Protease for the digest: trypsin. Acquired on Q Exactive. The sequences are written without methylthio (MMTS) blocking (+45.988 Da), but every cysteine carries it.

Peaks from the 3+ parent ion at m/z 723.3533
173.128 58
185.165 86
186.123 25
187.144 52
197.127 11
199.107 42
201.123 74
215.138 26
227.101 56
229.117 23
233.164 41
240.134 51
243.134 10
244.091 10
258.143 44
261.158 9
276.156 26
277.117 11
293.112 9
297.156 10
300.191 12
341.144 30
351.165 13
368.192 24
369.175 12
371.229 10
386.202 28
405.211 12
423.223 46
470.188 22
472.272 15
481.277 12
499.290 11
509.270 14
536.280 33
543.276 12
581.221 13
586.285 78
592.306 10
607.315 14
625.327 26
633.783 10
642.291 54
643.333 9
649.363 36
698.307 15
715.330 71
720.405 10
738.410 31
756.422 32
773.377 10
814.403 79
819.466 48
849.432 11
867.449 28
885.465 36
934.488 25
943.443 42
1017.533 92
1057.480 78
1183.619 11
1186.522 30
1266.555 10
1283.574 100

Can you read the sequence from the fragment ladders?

Given a precursor m/z of 723.3533 and a charge of 3+, the neutral mass equals 2167.038 Da.

y ladder, starting at 19.018 for water plus a proton, read from the C-terminus:
y2 276.156: +257.138 = maybe E + K, or R + T; order not shown
y3 423.223: +147.067 = F
y4 586.285: +163.062 = Y
y5 715.330: +129.045 = E
y6 814.403: +99.073 = V
y7 943.443: +129.040 = E
y8 1057.480: +114.037 = N
y9 1186.522: +129.042 = E
y10 1283.574: +97.052 = P
MH+ - last y ion: 884.47 = a gap of unknown composition

b series, N-terminal residue first, counted from a proton (1.007):
b2 258.143: +257.136 = maybe A + W, or E + K, or R + T; order not shown
b3 386.202: +128.059 = Q
b4 499.290: +113.088 = L/I
b6 643.333: +144.043 = maybe G + S; order not shown
b7 756.422: +113.089 = L/I
b8 885.465: +129.043 = E

Putting the steps together: <257.136>QL<144.043>LEPENEVEYF<257.138>. This is not a full sequence. Any L could be I.

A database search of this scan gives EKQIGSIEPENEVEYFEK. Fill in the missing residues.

257.136: EK, 257.138 by calculation
144.043: GS, 144.053 by calculation
257.138: EK, 257.138 by calculation
Whole peptide: calculated 2167.032 Da, measured 2167.038.

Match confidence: 0.99
Fragment assignments: y2 (276.156); y3 (423.223); y4 (586.285); y5 (715.330); y6 (814.403); y7 (943.443); y8 (1057.480); y9 (1186.522); y10 (1283.574); y10^2+ (642.291); b2 (258.143); b3 (386.202); b4 (499.290); b6 (643.333); b7 (756.422); b8 (885.465); y3-18 (405.211); y5-17 (698.307); y10-17 (1266.555); y10-17^2+ (633.783); b2-18 (240.134); b3-18 (368.192); b3-17 (369.175); b4-18 (481.277); b6-18 (625.327); b7-18 (738.410); b8-18 (867.449); internal SI-28 (173.128); internal EP-28 (199.107); internal SI (201.123); internal IE-28 (215.138); internal EP (227.101); internal EV (229.117); internal IE (243.134); internal EN (244.091); internal FE (277.117); internal EY (293.112); internal PEN (341.144); internal IGSI (371.229); internal EPEN (470.188)